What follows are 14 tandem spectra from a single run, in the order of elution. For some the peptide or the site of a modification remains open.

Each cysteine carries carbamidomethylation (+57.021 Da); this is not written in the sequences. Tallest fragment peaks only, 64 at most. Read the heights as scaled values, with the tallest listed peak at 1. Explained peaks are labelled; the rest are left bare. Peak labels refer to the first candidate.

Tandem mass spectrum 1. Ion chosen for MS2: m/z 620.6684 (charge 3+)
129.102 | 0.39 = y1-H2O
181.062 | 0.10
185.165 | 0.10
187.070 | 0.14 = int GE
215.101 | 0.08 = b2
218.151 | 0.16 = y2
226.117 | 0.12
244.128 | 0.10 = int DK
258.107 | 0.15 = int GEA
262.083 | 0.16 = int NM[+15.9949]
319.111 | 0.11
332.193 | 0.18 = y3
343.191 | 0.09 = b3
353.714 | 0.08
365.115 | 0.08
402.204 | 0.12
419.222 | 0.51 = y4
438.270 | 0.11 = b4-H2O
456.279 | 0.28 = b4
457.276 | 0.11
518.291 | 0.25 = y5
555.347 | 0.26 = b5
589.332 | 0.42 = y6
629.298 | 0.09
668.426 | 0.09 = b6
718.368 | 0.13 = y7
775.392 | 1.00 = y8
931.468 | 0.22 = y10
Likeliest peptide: VDKIVLNM[+15.9949]GVGEAVSNAK (confidence 0.99)
Chemical formula: C79H138N22O27S
Monoisotopic mass: 1858.9822 Da
Source protein: Large ribosomal subunit protein uL5 (rplE, Q97SV1)
Protein's organism: Streptococcus pneumoniae

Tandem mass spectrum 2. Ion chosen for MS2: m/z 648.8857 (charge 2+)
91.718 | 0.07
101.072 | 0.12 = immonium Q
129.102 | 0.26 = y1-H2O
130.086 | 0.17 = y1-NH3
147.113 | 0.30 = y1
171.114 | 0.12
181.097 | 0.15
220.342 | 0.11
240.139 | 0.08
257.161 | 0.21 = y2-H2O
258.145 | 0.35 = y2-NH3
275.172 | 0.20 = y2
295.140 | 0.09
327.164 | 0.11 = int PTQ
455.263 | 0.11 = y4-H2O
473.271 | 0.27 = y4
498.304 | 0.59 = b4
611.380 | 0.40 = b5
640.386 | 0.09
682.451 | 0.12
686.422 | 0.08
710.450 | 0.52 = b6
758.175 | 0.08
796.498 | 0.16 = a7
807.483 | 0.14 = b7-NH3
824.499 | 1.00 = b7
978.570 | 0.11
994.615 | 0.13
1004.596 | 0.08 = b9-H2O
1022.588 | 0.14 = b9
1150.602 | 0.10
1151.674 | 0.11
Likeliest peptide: RLIDIVNPTQK (confidence 0.99)
Chemical formula: C57H101N17O17
Monoisotopic mass: 1295.7561 Da
Source protein: Small ribosomal subunit protein uS10 (rpsJ, P66339)
Protein's organism: Streptococcus pneumoniae

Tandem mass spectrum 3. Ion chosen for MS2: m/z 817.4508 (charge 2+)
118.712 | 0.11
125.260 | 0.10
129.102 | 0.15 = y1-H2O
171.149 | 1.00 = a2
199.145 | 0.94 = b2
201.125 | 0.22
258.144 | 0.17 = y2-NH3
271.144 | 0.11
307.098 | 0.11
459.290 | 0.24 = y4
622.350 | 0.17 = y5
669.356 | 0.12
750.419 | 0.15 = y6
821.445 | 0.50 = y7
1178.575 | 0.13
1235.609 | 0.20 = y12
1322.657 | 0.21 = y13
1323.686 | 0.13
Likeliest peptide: VVISGSGNVAQYALQK (confidence 0.90)
Chemical formula: C72H120N20O23
Monoisotopic mass: 1632.8835 Da
Source protein: Glutamate dehydrogenase (gdhA, A0A0H2UQJ7)
Protein's organism: Streptococcus pneumoniae

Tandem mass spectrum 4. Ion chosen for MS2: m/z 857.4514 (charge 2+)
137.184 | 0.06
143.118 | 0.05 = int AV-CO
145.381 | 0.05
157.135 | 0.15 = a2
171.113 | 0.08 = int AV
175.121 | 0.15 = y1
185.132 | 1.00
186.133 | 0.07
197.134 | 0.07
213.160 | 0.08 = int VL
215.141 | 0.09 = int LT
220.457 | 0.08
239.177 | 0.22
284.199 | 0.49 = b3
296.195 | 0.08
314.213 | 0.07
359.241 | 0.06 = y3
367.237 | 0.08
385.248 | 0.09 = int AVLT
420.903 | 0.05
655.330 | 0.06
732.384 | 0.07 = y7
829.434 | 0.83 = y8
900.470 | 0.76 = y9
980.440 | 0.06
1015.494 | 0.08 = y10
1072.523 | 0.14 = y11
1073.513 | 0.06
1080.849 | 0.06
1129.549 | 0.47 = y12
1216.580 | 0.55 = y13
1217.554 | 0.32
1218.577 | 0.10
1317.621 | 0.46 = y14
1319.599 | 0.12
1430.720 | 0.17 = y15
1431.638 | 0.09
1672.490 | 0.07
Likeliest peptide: IAVLTSGGDAPGMNAAIR (confidence 0.99)
Chemical formula: C72H124N22O24S
Monoisotopic mass: 1712.8880 Da
Source protein: ATP-dependent 6-phosphofructokinase (pfkA, Q97RC6)
Protein's organism: Streptococcus pneumoniae

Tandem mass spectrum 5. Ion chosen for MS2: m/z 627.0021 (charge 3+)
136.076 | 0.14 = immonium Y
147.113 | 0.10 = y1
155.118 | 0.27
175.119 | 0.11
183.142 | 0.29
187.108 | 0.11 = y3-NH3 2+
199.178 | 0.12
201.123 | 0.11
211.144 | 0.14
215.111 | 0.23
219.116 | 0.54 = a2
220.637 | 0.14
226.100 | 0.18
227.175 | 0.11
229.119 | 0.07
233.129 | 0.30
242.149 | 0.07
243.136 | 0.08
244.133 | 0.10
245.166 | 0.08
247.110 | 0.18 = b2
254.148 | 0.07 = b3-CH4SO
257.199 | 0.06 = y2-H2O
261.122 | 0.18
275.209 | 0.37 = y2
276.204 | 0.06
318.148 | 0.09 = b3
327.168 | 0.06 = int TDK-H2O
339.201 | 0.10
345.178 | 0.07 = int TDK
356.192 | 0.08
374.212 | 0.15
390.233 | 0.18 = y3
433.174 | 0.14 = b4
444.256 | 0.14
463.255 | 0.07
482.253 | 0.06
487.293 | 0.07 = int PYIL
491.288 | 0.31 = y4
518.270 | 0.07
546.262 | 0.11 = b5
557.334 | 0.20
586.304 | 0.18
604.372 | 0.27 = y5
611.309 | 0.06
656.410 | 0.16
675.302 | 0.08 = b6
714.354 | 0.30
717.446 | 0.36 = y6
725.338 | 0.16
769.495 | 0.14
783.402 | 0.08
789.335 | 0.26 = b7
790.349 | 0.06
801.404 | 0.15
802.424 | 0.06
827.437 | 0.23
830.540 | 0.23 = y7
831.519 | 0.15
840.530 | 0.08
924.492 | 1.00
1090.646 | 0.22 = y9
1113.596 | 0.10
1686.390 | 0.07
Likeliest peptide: M[+15.9949]VADLENPYILITDKK (confidence 0.99)
Chemical formula: C84H139N19O27S
Monoisotopic mass: 1877.9809 Da
Source protein: Chaperonin GroEL (groEL, P0A335)
Protein's organism: Streptococcus pneumoniae

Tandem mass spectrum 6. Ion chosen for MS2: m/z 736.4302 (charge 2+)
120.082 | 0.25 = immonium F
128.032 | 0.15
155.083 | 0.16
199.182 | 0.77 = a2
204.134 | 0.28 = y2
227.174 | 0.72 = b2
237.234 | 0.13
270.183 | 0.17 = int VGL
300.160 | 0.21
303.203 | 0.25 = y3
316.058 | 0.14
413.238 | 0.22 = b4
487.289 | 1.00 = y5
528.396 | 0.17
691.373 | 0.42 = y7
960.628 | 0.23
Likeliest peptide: ILADVGLVGFPSVGK (confidence 0.90)
Chemical formula: C69H114N16O19
Monoisotopic mass: 1470.8446 Da
Source protein: GTPase Obg (obg, Q97QW8)
Protein's organism: Streptococcus pneumoniae

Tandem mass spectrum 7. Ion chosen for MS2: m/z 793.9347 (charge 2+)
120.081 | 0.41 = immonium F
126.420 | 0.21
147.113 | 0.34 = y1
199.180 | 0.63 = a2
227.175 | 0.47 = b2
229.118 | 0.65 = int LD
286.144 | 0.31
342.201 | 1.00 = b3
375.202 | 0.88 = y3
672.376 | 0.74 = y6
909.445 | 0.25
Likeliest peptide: LLDIGAGAGFPSLPMK (confidence 0.90)
Chemical formula: C73H119N17O20S
Monoisotopic mass: 1585.8538 Da
Source protein: Ribosomal RNA small subunit methyltransferase G (rsmG, Q97QD4)
Protein's organism: Streptococcus pneumoniae

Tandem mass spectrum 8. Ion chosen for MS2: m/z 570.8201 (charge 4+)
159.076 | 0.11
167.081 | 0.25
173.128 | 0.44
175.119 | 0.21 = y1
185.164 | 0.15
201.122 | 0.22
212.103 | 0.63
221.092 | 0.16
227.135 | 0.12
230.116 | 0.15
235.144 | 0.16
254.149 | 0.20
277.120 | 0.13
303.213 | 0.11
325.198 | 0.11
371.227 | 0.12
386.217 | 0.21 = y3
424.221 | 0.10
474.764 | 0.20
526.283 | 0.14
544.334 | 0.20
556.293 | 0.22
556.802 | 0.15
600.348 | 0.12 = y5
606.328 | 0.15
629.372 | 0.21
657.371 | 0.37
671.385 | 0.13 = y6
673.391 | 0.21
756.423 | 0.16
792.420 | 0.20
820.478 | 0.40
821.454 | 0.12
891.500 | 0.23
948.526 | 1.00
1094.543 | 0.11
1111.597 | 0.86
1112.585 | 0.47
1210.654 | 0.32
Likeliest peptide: GGAIEGAVASKEEILALATLPNR (confidence 0.60)

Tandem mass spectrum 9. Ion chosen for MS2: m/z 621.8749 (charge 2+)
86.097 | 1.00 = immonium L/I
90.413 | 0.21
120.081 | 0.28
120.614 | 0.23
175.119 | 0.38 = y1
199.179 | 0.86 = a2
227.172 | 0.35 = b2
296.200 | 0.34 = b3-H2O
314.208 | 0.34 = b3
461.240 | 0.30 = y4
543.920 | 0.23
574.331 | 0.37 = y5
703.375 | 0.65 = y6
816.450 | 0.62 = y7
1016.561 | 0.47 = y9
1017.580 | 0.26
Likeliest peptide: LLSLLEIASQR (confidence 0.99)
Chemical formula: C55H99N15O17
Monoisotopic mass: 1241.7343 Da
Source protein: Putative competence-damage inducible protein (cinA, P54184)
Protein's organism: Streptococcus pneumoniae

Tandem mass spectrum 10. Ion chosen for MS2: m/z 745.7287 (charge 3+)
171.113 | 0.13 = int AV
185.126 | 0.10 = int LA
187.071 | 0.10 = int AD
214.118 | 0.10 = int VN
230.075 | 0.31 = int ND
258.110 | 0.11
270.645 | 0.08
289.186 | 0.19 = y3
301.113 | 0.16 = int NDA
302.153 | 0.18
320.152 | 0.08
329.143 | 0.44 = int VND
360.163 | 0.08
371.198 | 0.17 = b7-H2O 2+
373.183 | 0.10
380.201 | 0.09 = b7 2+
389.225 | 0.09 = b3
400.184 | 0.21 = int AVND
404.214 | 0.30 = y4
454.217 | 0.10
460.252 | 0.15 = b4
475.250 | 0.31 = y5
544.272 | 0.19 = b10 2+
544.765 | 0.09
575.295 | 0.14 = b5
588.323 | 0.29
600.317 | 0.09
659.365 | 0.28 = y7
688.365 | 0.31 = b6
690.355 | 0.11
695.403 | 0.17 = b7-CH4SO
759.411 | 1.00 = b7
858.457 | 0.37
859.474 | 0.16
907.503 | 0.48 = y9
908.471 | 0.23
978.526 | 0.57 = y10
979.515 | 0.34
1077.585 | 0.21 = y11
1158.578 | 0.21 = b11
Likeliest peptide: KM[+15.9949]LADLAVNDAVAFTALADAAK (confidence 0.99)
Chemical formula: C98H163N25O32S
Monoisotopic mass: 2234.1617 Da
Source protein: Large ribosomal subunit protein bL20 (rplT, P66112)
Protein's organism: Streptococcus pneumoniae

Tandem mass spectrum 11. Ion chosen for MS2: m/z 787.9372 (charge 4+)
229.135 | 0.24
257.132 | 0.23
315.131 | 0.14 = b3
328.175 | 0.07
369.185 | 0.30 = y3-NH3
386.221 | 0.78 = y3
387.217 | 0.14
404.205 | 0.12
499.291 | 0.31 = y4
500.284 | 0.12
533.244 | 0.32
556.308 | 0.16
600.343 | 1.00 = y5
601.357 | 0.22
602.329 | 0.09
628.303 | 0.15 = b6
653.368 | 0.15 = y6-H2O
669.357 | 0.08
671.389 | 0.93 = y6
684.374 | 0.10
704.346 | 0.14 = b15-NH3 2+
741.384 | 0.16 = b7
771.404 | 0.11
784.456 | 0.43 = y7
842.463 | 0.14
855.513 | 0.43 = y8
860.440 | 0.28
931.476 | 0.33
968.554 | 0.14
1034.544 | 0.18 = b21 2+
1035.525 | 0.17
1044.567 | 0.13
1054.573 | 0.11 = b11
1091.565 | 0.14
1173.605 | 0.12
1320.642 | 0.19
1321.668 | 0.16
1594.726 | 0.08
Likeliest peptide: NAEALEIKGGAIEGAVASKEEILALATLPNR (confidence 0.90)
Chemical formula: C137H234N38O46
Monoisotopic mass: 3147.7139 Da
Source protein: Large ribosomal subunit protein uL10 (rplJ, P66050)
Protein's organism: Streptococcus pneumoniae

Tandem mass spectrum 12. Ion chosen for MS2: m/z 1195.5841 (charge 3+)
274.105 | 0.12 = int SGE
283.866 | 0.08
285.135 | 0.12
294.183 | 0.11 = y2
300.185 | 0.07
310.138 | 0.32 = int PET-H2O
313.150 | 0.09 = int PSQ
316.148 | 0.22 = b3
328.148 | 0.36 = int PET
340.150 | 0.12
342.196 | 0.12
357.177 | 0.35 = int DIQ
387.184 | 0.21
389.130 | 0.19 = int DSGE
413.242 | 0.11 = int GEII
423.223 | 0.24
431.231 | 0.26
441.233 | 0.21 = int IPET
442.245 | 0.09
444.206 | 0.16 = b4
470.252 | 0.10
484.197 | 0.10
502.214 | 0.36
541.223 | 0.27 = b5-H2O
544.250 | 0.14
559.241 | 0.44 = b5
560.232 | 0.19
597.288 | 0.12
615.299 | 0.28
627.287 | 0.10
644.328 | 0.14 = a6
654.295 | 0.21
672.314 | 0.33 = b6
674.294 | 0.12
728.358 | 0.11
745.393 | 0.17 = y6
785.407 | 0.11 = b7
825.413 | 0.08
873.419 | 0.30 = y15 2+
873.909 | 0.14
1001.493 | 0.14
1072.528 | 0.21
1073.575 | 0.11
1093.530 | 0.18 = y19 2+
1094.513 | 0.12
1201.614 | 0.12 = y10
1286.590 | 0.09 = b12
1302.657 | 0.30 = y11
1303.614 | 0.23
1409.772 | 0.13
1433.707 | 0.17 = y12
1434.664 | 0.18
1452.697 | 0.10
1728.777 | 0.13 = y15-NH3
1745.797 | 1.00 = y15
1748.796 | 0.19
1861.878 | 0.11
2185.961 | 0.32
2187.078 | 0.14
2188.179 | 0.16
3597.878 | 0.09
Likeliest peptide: SDIQDILDSGEIIPETLPSQMTEAQQNTVHFK (confidence 0.90)
Chemical formula: C154H246N40O56S
Monoisotopic mass: 3583.7352 Da
Source protein: PTS system glucose-specific EIICBA component (exp5, P35595)
Protein's organism: Streptococcus pneumoniae

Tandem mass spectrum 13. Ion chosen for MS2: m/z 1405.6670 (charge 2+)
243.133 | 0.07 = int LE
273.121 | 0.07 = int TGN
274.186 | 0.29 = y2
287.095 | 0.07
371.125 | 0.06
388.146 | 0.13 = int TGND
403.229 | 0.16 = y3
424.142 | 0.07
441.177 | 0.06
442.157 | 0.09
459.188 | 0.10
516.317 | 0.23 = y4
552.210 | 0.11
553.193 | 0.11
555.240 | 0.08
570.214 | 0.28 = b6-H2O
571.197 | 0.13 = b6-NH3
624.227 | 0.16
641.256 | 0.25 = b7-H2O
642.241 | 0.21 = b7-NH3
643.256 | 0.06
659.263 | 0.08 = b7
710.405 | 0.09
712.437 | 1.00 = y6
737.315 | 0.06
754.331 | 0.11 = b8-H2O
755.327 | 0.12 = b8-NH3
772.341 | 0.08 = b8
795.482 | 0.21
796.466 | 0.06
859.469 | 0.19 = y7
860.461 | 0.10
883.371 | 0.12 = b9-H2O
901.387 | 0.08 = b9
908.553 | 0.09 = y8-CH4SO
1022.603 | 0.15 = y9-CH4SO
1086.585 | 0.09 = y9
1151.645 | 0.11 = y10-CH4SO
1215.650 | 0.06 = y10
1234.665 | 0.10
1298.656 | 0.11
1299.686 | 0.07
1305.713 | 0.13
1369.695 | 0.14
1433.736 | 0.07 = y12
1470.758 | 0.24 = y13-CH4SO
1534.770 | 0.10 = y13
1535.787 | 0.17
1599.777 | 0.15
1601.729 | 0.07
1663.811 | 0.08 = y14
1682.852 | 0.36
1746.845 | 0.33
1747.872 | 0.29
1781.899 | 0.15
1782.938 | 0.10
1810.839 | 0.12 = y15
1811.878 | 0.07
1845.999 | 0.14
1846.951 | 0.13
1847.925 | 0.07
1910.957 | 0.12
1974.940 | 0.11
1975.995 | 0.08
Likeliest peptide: EATGNDALEVFETAM[+15.9949]ENIM[+15.9949]PVLEVR (confidence 0.99)
Chemical formula: C119H192N30O44S2
Monoisotopic mass: 2809.3150 Da
Source protein: Small ribosomal subunit protein uS7 (rpsG, Q97SQ4)
Protein's organism: Streptococcus pneumoniae

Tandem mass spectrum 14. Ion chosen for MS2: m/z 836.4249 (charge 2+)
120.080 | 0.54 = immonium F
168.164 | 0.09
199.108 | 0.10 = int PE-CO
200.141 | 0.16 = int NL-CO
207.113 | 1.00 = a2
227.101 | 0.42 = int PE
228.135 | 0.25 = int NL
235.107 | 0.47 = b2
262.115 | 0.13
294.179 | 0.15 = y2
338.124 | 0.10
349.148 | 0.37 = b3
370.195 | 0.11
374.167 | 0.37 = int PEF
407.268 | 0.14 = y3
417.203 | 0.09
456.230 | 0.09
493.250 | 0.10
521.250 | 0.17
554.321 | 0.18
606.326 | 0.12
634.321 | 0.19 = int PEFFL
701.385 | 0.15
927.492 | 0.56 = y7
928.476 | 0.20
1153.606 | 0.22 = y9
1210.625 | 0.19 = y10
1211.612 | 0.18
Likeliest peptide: SFNLGPEPEFFLFK (confidence 0.99)
Chemical formula: C83H114N16O21
Monoisotopic mass: 1670.8344 Da
Source protein: Glutamine synthetase (glnA, A0A0H2UNQ5)
Protein's organism: Streptococcus pneumoniae

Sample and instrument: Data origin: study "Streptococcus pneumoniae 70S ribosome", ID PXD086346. The sample was prepared from Streptococcus pneumoniae TIGR4. The sample was digested using trypsin. Acquired on Q Exactive HF.